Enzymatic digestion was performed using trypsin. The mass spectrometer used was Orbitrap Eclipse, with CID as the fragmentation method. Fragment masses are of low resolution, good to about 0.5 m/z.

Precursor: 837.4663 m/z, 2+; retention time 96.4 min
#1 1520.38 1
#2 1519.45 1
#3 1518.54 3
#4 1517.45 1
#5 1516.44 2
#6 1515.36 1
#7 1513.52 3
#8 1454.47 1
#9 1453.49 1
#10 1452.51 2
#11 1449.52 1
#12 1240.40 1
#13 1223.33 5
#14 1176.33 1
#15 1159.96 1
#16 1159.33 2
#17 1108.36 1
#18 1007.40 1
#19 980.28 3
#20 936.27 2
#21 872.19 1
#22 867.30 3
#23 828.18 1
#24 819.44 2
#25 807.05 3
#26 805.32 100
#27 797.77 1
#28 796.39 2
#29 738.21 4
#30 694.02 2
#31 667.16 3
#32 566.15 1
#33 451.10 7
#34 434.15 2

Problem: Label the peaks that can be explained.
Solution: 451.10 -> y1, 566.15 -> y2, 667.16 -> y3, 694.02 -> b3, 738.21 -> y4, 807.05 -> b4, 867.30 -> y5, 980.28 -> y6, 1223.33 -> b8

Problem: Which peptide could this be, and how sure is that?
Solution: {"(+304.21)-EM(+15.99)ILEATDK(+304.21)": "99%"}